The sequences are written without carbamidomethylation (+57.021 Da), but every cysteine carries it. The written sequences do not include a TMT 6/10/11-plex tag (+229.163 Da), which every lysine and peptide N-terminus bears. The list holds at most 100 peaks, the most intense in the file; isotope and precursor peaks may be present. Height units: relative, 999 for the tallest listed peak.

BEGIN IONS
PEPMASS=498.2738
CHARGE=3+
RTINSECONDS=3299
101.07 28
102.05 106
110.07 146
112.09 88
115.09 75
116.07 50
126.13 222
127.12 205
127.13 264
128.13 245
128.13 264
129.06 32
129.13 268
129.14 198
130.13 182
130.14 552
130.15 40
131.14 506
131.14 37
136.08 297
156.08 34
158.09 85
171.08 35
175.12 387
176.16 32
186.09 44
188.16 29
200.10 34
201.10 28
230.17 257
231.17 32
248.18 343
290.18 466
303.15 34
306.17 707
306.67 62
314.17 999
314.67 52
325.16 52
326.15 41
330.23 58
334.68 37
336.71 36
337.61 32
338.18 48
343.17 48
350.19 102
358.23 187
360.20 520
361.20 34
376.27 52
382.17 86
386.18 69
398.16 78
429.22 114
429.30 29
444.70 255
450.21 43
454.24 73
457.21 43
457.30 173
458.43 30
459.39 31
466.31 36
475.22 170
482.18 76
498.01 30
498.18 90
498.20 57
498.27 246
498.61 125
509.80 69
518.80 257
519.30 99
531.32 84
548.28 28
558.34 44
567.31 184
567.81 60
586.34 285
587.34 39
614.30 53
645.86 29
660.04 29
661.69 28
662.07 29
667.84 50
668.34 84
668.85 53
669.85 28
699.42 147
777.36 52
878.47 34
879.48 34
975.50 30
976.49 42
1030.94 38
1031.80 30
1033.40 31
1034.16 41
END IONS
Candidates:
#1 QVELYRN(+0.98)GQR - confident, 99%
PTMs: deamidation on N7 | Elemental formula: C61[13C]4H106N19[15N]O20 | Error: -0.1 ppm | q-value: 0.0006 | Stretches of unproven order: Y5-R6, G8-Q9
Fragment assignments: 101.07 imm Q, 102.05 imm E, 112.09 imm R-17, 126.13 reporter ion, 127.12 reporter ion, 127.13 reporter ion, 128.13 reporter ion, 128.13 reporter ion, 129.13 reporter ion, 129.14 reporter ion, 130.13 reporter ion, 130.14 reporter ion, 130.15 reporter ion, 131.14 reporter ion, 131.14 reporter ion, 136.08 imm Y, 158.09 y1-17, 175.12 y1, 230.17 intact tag, 231.17 intact tag M+1, 330.23 a1, 343.17 y3-17, 358.23 b1, 360.20 y3, 361.20 y3 M+1, 429.30 a2, 454.24 y7^2+, 457.21 y4-18, 457.30 b2, 475.22 y4, 498.27 precursor^3+, 498.61 precursor^3+ M+1, 509.80 b6^2+, 548.28 int(LYRN(+0.98)), 558.34 a3, 567.31 b7^2+, 567.81 b7^2+ M+1, 586.34 b3, 587.34 b3 M+1, 614.30 y5-17, 699.42 b4, 777.36 y6-17

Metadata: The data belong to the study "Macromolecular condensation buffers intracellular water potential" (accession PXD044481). Sample from Mus musculus. Recorded for this sample: material: primary lung fibroblasts; tmt channels: control, hypoosmotic, hyperosmotic, low temperature, high temperature (duplicates) mixed in one run. Proteolysis: trypsin. Spectra from Q Exactive, fragmentation method HCD.